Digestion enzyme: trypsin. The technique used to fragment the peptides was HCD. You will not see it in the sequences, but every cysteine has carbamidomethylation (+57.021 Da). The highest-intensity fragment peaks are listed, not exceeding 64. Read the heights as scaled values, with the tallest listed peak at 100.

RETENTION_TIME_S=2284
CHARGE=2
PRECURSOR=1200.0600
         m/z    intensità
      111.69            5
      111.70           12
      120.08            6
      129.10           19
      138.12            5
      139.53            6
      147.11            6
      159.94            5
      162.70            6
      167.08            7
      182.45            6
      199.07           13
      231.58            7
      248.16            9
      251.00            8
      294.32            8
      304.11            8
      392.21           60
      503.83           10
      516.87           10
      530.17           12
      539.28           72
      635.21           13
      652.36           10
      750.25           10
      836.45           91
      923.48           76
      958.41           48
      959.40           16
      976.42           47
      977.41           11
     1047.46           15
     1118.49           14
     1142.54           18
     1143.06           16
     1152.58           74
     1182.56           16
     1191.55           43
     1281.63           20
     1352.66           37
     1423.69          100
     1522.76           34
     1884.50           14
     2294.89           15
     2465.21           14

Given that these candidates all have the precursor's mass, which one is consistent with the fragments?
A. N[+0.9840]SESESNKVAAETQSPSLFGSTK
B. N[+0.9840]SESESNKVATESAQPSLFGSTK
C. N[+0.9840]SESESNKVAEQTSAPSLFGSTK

A
The b and y ion matches total 17 for A, 13 for B and 13 for C.

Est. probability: 99%
Explained peaks: 120.08 (imm F); 129.10 (y1-H2O+); 147.11 (y1+); 248.16 (y2+); 304.11 (a3+); 392.21 (y4+); 530.17 (b5-H2O+); 539.28 (y5+); 635.21 (b6+); 652.36 (y6+); 836.45 (y8+); 923.48 (y9+); 958.41 (b9-H2O+); 959.40 (b9-NH3+); 976.42 (b9+); 1047.46 (b10+); 1118.49 (b11+); 1142.54 (y22++); 1152.58 (y11+); 1191.55 (p-NH3++); 1281.63 (y12+); 1352.66 (y13+); 1423.69 (y14+); 1522.76 (y15+)